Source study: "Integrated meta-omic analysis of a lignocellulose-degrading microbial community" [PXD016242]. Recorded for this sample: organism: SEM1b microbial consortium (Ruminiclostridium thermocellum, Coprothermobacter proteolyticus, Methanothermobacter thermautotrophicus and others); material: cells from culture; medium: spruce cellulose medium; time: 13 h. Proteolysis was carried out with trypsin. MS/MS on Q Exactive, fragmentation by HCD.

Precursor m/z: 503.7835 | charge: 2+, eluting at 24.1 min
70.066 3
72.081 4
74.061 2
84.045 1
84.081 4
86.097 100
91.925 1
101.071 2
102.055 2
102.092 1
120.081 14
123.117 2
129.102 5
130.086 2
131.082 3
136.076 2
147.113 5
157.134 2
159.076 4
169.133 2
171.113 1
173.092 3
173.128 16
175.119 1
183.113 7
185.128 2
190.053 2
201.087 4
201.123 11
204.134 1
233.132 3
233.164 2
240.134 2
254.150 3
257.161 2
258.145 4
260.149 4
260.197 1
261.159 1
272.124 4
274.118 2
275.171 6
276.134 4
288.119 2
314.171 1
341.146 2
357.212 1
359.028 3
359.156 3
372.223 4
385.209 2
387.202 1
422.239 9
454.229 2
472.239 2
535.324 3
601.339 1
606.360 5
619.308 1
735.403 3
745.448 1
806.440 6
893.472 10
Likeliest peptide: ISAEALFQK
Posterior probability: 99%
PTMs: none
Formula: C46H75N11O14
Mass error: +2.9 ppm
Explained intensity: 84%
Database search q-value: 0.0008
Protein match: Type III pantothenate kinase (coaX, A3DIK9)
Order not fixed by the main ion series: none
Peaks accounted for:
70.066 3 unknown
72.081 4 unknown
74.061 2 unknown
84.045 1 imm(E-H2O)
84.081 4 imm(K-NH3)
86.097 100 imm(L/I)
91.925 1 unknown
101.071 2 imm(Q)
102.055 2 imm(E)
102.092 1 unknown
120.081 14 imm(F)
123.117 2 unknown
129.102 5 y1-H2O
130.086 2 y1-NH3
131.082 3 int. SA-CO
136.076 2 unknown
147.113 5 y1
157.134 2 int. AL-CO
159.076 4 int. SA
169.133 2 unknown
171.113 1 unknown
173.092 3 int. AE-CO
173.128 16 a2
175.119 1 unknown
183.113 7 b2-H2O
185.128 2 int. AL
190.053 2 unknown
201.087 4 int. AE
201.123 11 b2
204.134 1 unknown
233.132 3 unknown
233.164 2 int. LF-CO
240.134 2 unknown
254.150 3 b3-H2O
257.161 2 y2-H2O
258.145 4 y2-NH3
260.149 4 unknown
260.197 1 unknown
261.159 1 int. LF
272.124 4 int. AEA
274.118 2 unknown
275.171 6 y2
276.134 4 int. FQ
288.119 2 int. SAE
314.171 1 int. EAL
341.146 2 unknown
357.212 1 unknown
359.028 3 unknown
359.156 3 int. SAEA
372.223 4 unknown
385.209 2 int. AEAL
387.202 1 unknown
422.239 9 y3
454.229 2 b5-H2O
472.239 2 b5
535.324 3 y4
601.339 1 unknown
606.360 5 y5
619.308 1 unknown
735.403 3 y6
745.448 1 unknown
806.440 6 y7
893.472 10 y8